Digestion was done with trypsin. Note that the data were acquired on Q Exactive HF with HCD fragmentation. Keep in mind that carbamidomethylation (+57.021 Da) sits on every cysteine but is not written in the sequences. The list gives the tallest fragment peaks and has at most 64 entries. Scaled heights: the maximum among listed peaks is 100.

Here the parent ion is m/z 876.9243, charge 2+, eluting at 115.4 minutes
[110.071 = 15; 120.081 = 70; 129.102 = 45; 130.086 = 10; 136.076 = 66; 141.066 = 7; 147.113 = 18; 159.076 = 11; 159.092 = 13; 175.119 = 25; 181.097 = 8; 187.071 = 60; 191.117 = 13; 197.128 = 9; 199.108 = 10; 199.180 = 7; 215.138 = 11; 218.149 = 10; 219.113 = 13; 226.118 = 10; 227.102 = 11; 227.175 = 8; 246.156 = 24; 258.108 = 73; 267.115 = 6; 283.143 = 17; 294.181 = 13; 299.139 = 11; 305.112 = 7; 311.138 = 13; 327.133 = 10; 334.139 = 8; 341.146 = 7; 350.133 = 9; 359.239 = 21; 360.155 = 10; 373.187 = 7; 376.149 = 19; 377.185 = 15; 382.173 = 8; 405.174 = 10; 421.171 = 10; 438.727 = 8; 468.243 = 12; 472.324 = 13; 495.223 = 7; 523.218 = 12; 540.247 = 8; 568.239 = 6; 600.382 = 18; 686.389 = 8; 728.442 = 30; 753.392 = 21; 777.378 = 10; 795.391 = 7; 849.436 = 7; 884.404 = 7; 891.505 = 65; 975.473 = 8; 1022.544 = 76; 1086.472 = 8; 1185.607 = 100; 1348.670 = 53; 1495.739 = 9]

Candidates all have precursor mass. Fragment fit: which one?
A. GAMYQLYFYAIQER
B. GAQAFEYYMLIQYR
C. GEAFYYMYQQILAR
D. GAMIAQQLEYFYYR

Answer: C
Matched ions (b and y): 1 for A, 1 for B, 15 for C and 2 for D.

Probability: 99%
Annotated peaks:
120.081 imm(F)
136.076 imm(Y)
159.076 a2
175.119 y1
187.071 b2
191.117 internal AF-CO
199.180 internal IL-CO
219.113 internal AF
227.175 internal IL
246.156 y2
258.108 b3
283.143 internal FY-CO
299.139 internal YY-CO
311.138 internal FY
327.133 internal YY
359.239 y3
382.173 internal AFY
405.174 b4
472.324 y4
540.247 a5
568.239 b5
600.382 y5
728.442 y6
891.505 y7
1022.544 y8
1185.607 y9
1348.670 y10
1495.739 y11